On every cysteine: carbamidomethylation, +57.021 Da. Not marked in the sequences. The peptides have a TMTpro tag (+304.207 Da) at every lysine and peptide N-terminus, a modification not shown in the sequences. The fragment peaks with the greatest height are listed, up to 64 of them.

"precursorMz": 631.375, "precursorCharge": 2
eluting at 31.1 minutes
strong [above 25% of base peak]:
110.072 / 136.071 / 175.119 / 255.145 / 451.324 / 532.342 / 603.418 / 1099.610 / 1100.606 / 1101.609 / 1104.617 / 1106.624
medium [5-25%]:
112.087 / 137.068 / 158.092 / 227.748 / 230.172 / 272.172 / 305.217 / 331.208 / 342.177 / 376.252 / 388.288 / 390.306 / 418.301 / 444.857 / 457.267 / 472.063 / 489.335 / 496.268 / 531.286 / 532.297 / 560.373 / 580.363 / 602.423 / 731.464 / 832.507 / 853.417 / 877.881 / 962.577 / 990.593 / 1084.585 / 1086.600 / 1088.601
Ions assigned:
175.119  y1 +R
272.172  y2 +P
531.286  y5 +TAS
376.252  b1 +A
489.335  b2 +L
602.423  b3 +L
731.464  b4 +E
832.507  b5 +T
990.593  b7 +AS
158.092  y1-NH3
255.145  y2-NH3
342.177  y3-NH3
457.267  int LLET
112.087  imm. R-NH3
305.217  cleaved tag
Rank 1: ALLETASPR (prob. 0.99)
PTMs: only the fixed ones
Calculated mass: 1260.7362 Da
Explained intensity: 25%
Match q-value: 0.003
Protein: Centromere protein T (CENPT, Q96BT3)
Protein positions: 41-49
Observed mass: 1260.735 Da
Residues the ladder does not order: A6-S7

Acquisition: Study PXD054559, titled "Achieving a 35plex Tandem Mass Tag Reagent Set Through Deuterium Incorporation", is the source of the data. The sample was sourced from Homo sapiens. The sample: material: cells. Proteolysis: trypsin. Fragmentation: HCD.